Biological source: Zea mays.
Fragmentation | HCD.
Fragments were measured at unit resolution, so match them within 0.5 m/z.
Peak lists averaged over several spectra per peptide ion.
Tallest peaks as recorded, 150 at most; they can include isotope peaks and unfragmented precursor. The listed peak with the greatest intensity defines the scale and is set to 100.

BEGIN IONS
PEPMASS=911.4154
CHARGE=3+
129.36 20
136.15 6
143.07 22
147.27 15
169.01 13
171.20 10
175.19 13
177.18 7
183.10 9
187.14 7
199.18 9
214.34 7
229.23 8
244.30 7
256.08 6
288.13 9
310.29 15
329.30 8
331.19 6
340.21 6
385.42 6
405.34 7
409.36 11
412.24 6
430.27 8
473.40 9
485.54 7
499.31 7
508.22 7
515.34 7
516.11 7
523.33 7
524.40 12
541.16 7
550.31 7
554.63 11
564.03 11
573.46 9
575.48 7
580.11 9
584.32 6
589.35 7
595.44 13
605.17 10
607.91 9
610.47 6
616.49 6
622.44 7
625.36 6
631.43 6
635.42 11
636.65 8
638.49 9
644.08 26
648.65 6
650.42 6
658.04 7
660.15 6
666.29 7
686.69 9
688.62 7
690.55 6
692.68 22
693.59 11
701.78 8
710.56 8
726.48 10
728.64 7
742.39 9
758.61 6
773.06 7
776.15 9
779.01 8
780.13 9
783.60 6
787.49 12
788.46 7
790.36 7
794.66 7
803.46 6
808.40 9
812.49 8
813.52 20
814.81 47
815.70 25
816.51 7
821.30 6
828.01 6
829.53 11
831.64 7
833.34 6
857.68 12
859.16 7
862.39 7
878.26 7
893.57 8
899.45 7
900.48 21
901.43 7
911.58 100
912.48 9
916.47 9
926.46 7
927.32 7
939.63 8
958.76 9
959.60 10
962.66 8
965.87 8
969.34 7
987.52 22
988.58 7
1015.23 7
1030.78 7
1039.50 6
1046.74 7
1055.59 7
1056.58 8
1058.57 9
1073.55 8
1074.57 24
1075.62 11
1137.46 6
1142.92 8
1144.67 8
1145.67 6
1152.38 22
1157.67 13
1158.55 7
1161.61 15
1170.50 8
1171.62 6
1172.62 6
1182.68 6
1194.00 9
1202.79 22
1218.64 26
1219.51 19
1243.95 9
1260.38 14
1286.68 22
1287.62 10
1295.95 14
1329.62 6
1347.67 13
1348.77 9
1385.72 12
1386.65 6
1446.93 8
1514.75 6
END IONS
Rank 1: AAADTGSNDRVVEVEGSSSSSMADVYK - 99%
Modified residues: none; Elemental formula: C110H178N32O47S; Calculated mass: 2731.2243 Da; Share of listed intensity explained: 34%; Residues the ladder does not order: G6-D9
Interpreted peaks: 147.27 = y1, 310.29 = y2, 409.36 = y3, 524.40 = y4, 595.44 = y5, 726.48 = y6, 813.52 = y7, 900.48 = y8, 987.52 = y9, 1074.57 = y10, 1161.61 = y11, 1218.64 = y12, 1347.67 = y13, 1152.38 = y22++, 1202.79 = y23++, 1260.38 = y24++, 1295.95 = y25++, 143.07 = b2, 329.30 = b4, 430.27 = b5, 803.46 = b9, 959.60 = b10, 1058.57 = b11, 1157.67 = b12, 1286.68 = b13, 644.08 = b13++, 1385.72 = b14, 1514.75 = b15, 1056.58 = y10-H2O, 412.24 = b5-H2O, 136.15 = immonium Y, 901.43 = y8 iso1, 988.58 = y9 iso1, 1075.62 = y10 iso1, 1158.55 = b12 iso1, 1219.51 = y12 iso1, 1287.62 = b13 iso1, 1348.77 = y13 iso1, 1386.65 = b14 iso1